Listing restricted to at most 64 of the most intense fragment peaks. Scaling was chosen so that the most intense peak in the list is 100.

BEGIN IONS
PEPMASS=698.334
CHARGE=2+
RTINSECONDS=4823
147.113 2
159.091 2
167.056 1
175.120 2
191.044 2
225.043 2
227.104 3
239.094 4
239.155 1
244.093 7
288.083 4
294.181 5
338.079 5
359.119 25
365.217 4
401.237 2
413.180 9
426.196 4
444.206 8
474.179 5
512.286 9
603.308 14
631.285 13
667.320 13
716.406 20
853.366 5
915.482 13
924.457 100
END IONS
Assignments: 147.113 is y1 +K; 294.181 is y2 +F; 365.217 is y3 +A; 512.286 is y4 +F; 924.457 is y7 +PEW; 244.093 is b3 +AGD; 359.119 is b4 +D; 227.104 is int. PE; 288.083 is int. GDD; 413.180 is int. PEW; 631.285 is int. PEWFA; 159.091 is imm. W
Call: AGDDIPEWFAFK
Confidence in the match: confident
Theoretical neutral mass: 1394.6507 Da; Explained intensity: 64%; Cleavages seen: 7 of 11; Observed mass: 1394.653 Da

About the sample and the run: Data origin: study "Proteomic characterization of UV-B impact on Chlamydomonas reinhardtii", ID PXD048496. The analysed material came from Chlamydomonas reinhardtii. Conditions of this sample: material: cells, membrane-enriched pellet; treatment: control (UV-B blocked); time: 16 h; medium: High Salt Medium. The protein sample was treated with trypsin for digestion. Spectra from Q Exactive HF.